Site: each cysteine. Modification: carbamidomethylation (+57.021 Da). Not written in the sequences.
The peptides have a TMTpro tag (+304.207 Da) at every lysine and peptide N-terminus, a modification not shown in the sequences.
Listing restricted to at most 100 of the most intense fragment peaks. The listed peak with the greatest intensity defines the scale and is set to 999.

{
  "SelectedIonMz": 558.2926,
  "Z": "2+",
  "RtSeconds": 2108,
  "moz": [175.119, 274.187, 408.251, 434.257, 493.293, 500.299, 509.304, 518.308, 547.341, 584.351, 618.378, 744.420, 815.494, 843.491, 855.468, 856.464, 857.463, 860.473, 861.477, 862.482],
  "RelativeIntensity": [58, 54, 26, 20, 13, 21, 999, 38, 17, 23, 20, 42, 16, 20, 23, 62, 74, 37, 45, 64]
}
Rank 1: ELAGS(+79.97)VR
Assignment confidence: confident, 99%
Modifications: phosphorylation on S5 | Molecular formula: C38[13C]7H80N11[15N]2O17P | Error: -0.2 ppm | Bonds covered: 5 of 6 | Precursor neutral mass: 1114.571 Da
Peaks accounted for: 175.119 [y1], 274.187 [y2], 434.257 [b1], 509.304 [p-H3PO4^2+], 547.341 [b2], 584.351 [y6-H3PO4], 618.378 [b3], 744.420 [b5-H3PO4], 843.491 [b6-H3PO4]

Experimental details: Biological source: Homo sapiens. Sample conditions: run type: fraction series; extract: Fe-NTA phosphopeptide enrichment; fraction: 9. Enzymatic digestion was performed using trypsin. Instrument = Orbitrap Ascend; fragmentation = HCD.